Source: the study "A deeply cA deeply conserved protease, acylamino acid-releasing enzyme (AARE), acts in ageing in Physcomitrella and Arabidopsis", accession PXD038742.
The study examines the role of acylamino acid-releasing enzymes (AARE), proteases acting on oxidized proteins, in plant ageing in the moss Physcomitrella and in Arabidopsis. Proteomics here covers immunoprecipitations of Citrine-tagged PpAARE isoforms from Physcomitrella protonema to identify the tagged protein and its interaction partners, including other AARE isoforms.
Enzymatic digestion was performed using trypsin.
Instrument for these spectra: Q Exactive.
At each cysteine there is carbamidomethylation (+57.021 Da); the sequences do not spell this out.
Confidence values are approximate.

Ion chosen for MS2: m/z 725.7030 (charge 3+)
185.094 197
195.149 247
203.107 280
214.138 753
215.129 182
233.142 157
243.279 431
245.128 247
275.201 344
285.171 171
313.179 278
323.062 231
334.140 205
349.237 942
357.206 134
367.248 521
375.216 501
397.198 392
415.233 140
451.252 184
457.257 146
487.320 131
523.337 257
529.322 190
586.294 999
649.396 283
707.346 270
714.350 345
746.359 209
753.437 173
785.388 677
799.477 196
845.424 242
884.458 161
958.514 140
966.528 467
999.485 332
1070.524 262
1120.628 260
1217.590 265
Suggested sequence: MLVGMVDVIFADVAQPDQAR
Certainty: 99%
Elemental formula: C95H155N25O29S2 | Bond coverage: 10 of 19
Labelled peaks: 245.128 [b2]; 334.140 [FAD internal]; 586.294 [y5]; 714.350 [y6]; 746.359 [b7]; 785.388 [y7]; 845.424 [b8]; 884.458 [y8]; 958.514 [b9]; 999.485 [y9]; 1070.524 [y10]; 1217.590 [y11]